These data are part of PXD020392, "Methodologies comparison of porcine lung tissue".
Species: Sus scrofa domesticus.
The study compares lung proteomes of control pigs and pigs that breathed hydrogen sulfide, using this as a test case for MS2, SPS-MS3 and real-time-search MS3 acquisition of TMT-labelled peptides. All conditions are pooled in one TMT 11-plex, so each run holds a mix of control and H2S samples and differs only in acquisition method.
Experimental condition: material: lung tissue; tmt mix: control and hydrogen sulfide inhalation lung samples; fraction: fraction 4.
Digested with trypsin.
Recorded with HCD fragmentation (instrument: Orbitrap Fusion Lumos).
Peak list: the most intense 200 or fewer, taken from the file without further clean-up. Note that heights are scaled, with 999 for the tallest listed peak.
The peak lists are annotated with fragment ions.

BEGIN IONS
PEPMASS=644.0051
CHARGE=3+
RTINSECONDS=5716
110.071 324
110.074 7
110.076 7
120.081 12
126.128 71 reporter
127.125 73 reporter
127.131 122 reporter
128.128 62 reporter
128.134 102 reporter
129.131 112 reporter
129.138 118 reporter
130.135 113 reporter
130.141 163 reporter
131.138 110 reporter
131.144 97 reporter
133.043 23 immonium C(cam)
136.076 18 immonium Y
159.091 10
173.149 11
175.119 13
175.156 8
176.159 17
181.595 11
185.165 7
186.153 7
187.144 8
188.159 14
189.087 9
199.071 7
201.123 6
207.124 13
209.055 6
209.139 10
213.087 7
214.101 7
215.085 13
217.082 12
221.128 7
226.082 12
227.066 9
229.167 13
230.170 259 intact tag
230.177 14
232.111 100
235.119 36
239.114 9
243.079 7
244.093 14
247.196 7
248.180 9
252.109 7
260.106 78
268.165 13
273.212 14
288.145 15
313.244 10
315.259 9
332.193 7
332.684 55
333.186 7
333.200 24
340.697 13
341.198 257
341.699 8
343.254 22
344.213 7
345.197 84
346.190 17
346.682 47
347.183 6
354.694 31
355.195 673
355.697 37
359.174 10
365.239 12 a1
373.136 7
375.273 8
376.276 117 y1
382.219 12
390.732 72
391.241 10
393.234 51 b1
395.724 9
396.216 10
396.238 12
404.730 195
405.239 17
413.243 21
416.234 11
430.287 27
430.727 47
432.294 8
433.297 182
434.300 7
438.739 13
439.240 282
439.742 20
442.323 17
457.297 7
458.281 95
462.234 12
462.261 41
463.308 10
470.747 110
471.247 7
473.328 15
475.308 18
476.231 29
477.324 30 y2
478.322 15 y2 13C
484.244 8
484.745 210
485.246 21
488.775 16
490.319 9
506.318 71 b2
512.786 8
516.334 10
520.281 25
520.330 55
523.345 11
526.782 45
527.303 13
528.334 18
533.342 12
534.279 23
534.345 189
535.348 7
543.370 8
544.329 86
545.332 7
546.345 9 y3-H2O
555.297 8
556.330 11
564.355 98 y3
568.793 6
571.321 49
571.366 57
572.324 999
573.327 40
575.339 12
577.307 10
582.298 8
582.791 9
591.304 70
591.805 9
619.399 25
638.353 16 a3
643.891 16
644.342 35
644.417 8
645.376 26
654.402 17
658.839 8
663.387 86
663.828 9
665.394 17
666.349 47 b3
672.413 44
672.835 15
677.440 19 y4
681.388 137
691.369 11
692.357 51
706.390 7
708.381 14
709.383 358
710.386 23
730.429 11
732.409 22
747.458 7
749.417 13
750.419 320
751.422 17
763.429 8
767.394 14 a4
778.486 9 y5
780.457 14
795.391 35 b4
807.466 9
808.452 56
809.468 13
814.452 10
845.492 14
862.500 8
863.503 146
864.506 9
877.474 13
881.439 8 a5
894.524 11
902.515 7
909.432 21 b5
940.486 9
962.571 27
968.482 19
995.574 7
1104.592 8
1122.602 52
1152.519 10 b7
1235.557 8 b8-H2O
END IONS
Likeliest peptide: [TMT6plex]-YIC[Carbamidomethyl]ENQDTISTK[TMT6plex], probability 90%
Formula: C77[13C]8H138N18[15N]2O28S
Cleavages seen: 10 of 11
Precursor neutral mass: 1928.993 Da
Probably co-isolated: [TMT6plex]-DLNHVC[Carbamidomethyl]VISETGK[TMT6plex]/3 at m/z 644.02, with 433.297 is y2, 458.281 is b2, 534.345 is y3, 572.324 is b3, 663.387 is y4, 709.383 is b4, 750.419 is y5, 808.452 is b5, 863.503 is y6, 962.571 is y7, 968.482 is b6, 1122.602 is y8